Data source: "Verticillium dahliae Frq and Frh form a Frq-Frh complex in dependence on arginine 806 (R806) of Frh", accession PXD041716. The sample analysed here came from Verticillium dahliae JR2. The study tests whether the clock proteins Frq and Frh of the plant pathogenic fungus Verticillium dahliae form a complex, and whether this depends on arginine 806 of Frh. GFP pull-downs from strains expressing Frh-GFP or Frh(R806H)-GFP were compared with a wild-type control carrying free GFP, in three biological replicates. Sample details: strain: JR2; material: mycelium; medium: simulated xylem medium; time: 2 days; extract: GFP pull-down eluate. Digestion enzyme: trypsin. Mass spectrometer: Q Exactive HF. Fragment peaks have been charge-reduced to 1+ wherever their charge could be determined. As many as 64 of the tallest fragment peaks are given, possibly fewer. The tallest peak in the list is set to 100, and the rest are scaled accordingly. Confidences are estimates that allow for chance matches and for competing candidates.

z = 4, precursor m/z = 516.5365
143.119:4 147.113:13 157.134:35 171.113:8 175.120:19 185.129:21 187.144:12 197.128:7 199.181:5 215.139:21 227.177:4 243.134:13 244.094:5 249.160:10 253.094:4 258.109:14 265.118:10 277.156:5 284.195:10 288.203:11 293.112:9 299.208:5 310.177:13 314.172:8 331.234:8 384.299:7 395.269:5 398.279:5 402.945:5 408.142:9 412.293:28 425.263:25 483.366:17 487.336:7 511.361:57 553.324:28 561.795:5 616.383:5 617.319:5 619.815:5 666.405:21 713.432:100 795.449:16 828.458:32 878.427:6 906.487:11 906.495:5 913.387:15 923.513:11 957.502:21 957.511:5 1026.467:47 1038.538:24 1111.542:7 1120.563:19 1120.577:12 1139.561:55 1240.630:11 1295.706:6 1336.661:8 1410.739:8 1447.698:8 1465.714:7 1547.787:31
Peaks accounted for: 511.36 b(5), 412.29 b(4), 553.32 y(4), 425.26 y(3), 1038.54 y(8), 666.41 y(5), 175.12 y(1), 483.37 a(5), 795.45 y(6), 1240.63 y(10), 923.51 y(7), 288.20 y(2), 906.49 y(7)-NH3, 284.20 internal GLL, 1336.66 y(11)-H2O, 384.30 a(4), 299.21 b(3), 395.27 b(4)-NH3
Peptide matches:
  KGLLVPTNTTDQELQHLR (99%)
Modified residues: none; Calculated mass: 2062.1171 Da; Share of listed intensity explained: 32%; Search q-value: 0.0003; Observed mass: 2062.117 Da; Order not shown by the fragments: K1-L3, P6-N8